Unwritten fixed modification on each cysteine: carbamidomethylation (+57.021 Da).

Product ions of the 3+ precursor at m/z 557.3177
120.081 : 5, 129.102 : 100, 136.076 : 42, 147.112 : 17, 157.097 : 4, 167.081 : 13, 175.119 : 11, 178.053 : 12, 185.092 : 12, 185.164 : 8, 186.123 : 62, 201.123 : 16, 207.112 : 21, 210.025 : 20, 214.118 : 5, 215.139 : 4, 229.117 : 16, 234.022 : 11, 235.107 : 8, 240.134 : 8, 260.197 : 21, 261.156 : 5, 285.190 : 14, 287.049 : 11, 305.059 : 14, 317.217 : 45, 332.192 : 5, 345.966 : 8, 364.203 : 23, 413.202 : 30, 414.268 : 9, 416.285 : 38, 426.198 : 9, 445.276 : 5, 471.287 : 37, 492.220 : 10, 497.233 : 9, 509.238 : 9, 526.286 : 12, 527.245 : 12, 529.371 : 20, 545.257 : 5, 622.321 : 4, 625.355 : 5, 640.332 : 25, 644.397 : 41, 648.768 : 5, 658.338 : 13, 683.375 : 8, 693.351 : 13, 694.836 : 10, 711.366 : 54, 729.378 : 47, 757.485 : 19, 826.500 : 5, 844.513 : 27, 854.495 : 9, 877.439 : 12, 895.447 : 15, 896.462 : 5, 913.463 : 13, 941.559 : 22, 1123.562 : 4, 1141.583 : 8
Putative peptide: EGEKTLAPSLDLVGKI
Estimated probability: 0.99
PTMs: none
Elemental formula: C74H128N18O25
Theoretical neutral mass: 1668.9298 Da
Precursor error: +0.9 ppm
Share of listed intensity explained: 70%
Bond coverage: 10 of 15
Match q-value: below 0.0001
Organism: Pseudomonas aeruginosa
Observed mass: 1668.931 Da
Residues whose order the peaks leave open: E1-T5, K15-I16
Assigned peaks:
* 260.197 = y2
* 317.217 = y3
* 416.285 = y4
* 529.371 = y5
* 644.397 = y6
* 757.485 = y7
* 844.513 = y8
* 941.559 = y9
* 471.287 = y9^2
* 545.257 = b5
* 658.338 = b6
* 729.378 = b7
* 913.463 = b9
* 1141.583 = b11
* 826.500 = y8-H2O
* 426.198 = b4-H2O
* 527.245 = b5-H2O
* 640.332 = b6-H2O
* 711.366 = b7-H2O
* 895.447 = b9-H2O
* 1123.562 = b11-H2O
* 129.102 = int. VG-CO
* 157.097 = int. VG
* 167.081 = int. PS-H2O
* 185.092 = int. PS
* 186.123 = int. GK
* 201.123 = int. SL
* 215.139 = int. TL
* 229.117 = int. LD
* 285.190 = int. VGK
* 413.202 = int. PSLD
* 414.268 = int. KTLA
* 526.286 = int. PSLDL
* 625.355 = int. PSLDLV

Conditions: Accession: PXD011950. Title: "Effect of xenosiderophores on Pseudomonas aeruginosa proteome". In terms of species, the sample is from Pseudomonas aeruginosa PAO1. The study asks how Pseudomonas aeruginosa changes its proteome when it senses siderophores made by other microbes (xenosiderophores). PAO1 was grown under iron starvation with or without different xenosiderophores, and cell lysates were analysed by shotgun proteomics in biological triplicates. The protease used was trypsin. MS instrument: Q Exactive.